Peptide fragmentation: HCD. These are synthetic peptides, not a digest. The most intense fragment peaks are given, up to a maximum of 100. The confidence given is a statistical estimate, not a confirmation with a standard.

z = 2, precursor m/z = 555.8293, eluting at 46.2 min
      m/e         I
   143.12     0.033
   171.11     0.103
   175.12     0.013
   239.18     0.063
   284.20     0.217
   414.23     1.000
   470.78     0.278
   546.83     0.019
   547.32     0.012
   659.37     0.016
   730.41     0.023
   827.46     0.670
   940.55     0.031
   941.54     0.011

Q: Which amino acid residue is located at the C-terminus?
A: The residue is arginine (R).

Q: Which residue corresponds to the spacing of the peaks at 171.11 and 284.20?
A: They sit 113.09 apart, and that matches leucine or isoleucine (L/I) (residue mass 113.08).

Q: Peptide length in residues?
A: Length: 10 residues.

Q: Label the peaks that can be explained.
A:
414.23	y7²⁺
827.46	y7
470.78	y8²⁺
284.20	b3
171.11	b2
143.12	a2
940.55	y8
730.41	y6
546.83	p-H2O²⁺
659.37	y5
175.12	y1
547.32	p-NH3²⁺

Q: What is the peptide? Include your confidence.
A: GLLPAEELIR
Confidence: 99%